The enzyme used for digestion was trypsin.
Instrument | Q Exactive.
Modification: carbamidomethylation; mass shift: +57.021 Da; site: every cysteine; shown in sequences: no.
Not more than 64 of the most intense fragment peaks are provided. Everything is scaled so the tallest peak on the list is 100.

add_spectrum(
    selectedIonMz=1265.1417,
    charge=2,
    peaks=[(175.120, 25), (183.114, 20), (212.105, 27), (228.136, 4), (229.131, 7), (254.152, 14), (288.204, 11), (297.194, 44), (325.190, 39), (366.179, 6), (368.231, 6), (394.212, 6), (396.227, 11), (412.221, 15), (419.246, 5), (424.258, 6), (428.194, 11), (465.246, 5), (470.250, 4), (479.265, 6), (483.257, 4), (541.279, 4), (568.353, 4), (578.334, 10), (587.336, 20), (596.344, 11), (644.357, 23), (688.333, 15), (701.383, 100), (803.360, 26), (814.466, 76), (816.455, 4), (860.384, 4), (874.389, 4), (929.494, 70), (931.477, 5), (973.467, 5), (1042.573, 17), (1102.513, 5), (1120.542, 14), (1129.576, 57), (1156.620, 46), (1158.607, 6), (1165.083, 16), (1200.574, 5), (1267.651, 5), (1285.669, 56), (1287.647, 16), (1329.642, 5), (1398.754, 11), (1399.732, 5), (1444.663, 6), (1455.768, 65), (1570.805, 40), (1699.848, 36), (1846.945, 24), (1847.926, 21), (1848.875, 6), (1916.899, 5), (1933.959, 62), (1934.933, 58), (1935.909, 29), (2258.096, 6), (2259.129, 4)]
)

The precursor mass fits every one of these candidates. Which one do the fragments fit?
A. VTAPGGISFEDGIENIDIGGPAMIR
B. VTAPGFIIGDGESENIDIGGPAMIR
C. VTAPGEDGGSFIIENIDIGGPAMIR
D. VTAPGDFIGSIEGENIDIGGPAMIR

Answer A: VTAPGGISFEDGIENIDIGGPAMIR. Matched b and y ions per candidate: 21 for A, 14 for B, 15 for C and 15 for D.

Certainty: very strong, 99%
Peaks accounted for: {"y1+": 175.120, "b2-H2O+": 183.114, "internal PGG": 212.105, "internal NI": 228.136, "b3-H2O+": 254.152, "y2+": 288.204, "internal PGGI": 325.190, "internal PGGIS": 412.221, "y3+": 419.246, "b6-H2O+": 465.246, "b6+": 483.257, "a7+": 568.353, "b7-H2O+": 578.334, "y5+": 587.336, "b7+": 596.344, "y6+": 644.357, "y7+": 701.383, "y8+": 814.466, "y9+": 929.494, "y10+": 1042.573, "y22-H2O++": 1120.542, "y22++": 1129.576, "y11+": 1156.620, "y23++": 1165.083, "y12-H2O+": 1267.651, "y12+": 1285.669, "y13+": 1398.754, "y14+": 1455.768, "y15+": 1570.805, "y16+": 1699.848, "y18-NH3+": 1916.899, "y18+": 1933.959, "y22+": 2258.096}